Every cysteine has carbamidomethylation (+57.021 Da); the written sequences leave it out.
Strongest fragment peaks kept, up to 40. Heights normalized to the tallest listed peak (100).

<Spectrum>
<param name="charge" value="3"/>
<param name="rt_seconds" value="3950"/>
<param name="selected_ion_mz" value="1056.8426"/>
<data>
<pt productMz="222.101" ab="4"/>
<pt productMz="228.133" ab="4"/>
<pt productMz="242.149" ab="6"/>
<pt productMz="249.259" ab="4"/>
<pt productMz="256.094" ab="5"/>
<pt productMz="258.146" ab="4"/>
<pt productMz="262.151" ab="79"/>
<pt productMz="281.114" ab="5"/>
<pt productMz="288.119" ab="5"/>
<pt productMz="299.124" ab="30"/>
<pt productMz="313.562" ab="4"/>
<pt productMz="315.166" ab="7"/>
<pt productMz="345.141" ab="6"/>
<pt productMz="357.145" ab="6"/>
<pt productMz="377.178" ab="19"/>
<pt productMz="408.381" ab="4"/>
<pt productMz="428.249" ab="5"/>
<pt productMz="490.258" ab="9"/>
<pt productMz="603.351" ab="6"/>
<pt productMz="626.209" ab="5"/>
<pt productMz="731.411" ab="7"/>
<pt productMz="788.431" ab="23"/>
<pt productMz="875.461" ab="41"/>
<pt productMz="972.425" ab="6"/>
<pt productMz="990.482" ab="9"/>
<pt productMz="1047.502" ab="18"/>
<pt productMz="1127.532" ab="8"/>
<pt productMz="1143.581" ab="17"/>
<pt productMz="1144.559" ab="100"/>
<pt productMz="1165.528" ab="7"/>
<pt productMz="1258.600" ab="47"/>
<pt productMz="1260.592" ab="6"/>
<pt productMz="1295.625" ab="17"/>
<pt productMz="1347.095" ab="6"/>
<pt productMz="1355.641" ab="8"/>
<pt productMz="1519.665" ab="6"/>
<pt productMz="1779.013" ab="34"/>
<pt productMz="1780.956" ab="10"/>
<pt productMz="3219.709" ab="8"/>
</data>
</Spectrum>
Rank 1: SGIGINSYENFIQTDASINPGN(deam)SGGALIDSR (99%)
PTMs: deamidation on N22
Calculated monoisotopic mass: 3167.5007 Da
Mass error: +1.7 ppm
Share of listed intensity explained: 72%
Cleavages seen: 15 of 30
Measured neutral mass: 3167.506 Da
Stretches of unproven order: S1-I3, N6-I12, Q13-I18, G25-A26, S30-R31
Labelled peaks:
m/z 262.151: y2
m/z 377.178: y3
m/z 490.258: y4
m/z 603.351: y5
m/z 731.411: y7
m/z 788.431: y8
m/z 875.461: y9
m/z 990.482: y10
m/z 1047.502: y11
m/z 1144.559: y12
m/z 1258.600: y13
m/z 258.146: b3
m/z 315.166: b4
m/z 428.249: b5
m/z 1295.625: b12
m/z 1127.532: y12-NH3
m/z 1165.528: b11-NH3
m/z 228.133: int. IN
m/z 242.149: int. IQ
m/z 288.119: int. TDA
m/z 345.141: int. QTD

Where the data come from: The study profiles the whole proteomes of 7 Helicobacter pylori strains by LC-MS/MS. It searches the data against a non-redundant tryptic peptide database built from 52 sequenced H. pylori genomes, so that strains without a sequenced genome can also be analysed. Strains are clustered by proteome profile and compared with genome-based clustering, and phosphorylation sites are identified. The sample: organism: Helicobacter pylori. Digest: trypsin.